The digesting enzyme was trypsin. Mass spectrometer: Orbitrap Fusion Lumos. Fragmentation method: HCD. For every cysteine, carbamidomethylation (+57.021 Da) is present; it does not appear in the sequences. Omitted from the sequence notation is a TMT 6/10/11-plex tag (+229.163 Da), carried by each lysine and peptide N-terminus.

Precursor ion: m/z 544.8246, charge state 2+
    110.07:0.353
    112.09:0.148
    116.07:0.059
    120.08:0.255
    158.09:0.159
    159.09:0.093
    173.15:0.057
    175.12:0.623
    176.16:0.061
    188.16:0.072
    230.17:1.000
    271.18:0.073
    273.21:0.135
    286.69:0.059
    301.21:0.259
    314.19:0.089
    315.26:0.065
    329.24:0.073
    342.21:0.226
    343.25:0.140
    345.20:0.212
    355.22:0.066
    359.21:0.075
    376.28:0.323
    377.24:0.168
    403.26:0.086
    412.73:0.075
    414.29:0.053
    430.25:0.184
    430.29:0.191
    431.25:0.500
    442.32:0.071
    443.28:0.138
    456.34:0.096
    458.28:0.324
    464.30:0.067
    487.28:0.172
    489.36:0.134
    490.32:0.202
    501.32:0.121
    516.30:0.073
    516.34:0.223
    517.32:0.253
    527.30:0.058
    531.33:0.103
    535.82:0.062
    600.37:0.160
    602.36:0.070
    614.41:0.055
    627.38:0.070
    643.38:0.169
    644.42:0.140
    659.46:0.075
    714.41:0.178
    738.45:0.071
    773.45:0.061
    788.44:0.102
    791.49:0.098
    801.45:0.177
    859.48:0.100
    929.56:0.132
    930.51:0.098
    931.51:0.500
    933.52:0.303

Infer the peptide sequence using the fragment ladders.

For precursor m/z 544.8246 and charge 2+: neutral mass 1087.635 Da.

y ions read from the C-terminal end; the starting point is water plus a proton (19.018):
y1 175.12: +156.10 = R
y? 602.36: +427.24 = an unresolved gap
y? 788.44: +186.08 = W
MH+ - last y ion: 300.20 = A with the terminal +229.16

b-ion series, N-terminus onward, starting at 1.007 (a proton):
b1 301.21: +300.20 = A with the terminal +229.16
b2 487.28: +186.07 = W
b3 600.37: +113.09 = L/I
b4 714.41: +114.04 = N
b5 801.45: +87.04 = S
The last b ion falls 269.18 short of MH+ minus water, which corresponds to a gap consistent with L/I + R

b 801.45 plus y 175.12 differs from the neutral mass plus two protons by 113.08 = L/I

Assigned peptide AWLNSLR, theoretical mass 1087.634 Da. These steps cannot tell L from I.

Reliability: firm, 99%
Fragment annotation: 112.09 R-NH3 immonium | 158.09 y(1)-NH3 | 159.09 W immonium | 175.12 y(1) | 230.17 cleaved tag | 271.18 y(2)-NH3 | 273.21 a(1) | 301.21 b(1) | 487.28 b(2) | 535.82 p-H2O²⁺ | 600.37 b(3) | 602.36 y(5) | 714.41 b(4) | 773.45 a(5) | 788.44 y(6) | 801.45 b(5)